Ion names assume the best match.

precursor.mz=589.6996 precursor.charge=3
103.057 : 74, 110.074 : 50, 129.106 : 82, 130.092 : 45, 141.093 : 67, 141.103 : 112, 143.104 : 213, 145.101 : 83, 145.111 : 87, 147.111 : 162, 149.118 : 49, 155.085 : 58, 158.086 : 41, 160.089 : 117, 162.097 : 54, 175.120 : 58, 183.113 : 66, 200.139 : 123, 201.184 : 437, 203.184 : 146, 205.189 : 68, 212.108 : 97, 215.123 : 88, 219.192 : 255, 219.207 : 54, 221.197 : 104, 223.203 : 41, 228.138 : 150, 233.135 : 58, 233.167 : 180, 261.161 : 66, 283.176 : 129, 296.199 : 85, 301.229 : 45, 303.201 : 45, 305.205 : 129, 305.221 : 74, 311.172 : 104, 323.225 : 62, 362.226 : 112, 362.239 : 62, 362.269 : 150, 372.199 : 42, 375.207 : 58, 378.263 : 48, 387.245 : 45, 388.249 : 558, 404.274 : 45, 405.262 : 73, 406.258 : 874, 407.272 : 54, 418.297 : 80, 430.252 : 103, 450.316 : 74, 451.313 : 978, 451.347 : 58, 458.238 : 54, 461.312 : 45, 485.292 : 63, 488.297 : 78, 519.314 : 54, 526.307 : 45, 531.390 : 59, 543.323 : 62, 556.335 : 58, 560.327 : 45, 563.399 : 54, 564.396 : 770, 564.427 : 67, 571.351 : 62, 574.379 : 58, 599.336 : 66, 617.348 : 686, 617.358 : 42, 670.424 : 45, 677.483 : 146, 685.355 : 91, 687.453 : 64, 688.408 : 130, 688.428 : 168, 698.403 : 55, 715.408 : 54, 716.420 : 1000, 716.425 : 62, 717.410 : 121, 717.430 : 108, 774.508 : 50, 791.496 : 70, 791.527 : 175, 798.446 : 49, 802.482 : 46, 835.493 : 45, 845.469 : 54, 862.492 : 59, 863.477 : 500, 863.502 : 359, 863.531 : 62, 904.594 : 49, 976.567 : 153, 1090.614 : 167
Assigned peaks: [(451.313, "y1 +K(itraq8)"), (564.396, "y2 +L"), (677.483, "y3 +L"), (791.527, "y4 +N"), (904.594, "y5 +L"), (406.258, "b1 +(itraq8)-T"), (560.327, "b3 +PG"), (617.358, "b4 +G"), (716.425, "b5 +V"), (863.502, "b6 +F"), (976.567, "b7 +L"), (1090.614, "b8 +N"), (774.508, "y4-NH3"), (485.292, "b2-H2O"), (599.336, "b4-H2O"), (698.403, "b5-H2O"), (845.469, "b6-H2O"), (378.263, "a1"), (688.428, "a5"), (835.493, "a6"), (311.172, "int. PGGV"), (458.238, "int. PGGVF")]
Assignment: (itraq8)-TPGGVFLNLLK(itraq8) [99%]
Calculated monoisotopic mass: 1766.0916 Da
Error: -8.2 ppm
Matched intensity: 33%
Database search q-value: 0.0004
Species: Mus musculus
Measured neutral mass: 1766.077 Da
Stretches of unproven order: P2-G3

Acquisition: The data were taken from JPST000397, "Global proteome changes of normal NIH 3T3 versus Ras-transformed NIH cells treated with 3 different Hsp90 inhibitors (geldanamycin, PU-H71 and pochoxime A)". Species: Mus musculus. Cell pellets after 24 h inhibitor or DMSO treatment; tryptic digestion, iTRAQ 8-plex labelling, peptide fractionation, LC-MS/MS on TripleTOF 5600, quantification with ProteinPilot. The peptides come from proteins digested with trypsin. Which instrument? TripleTOF 5600.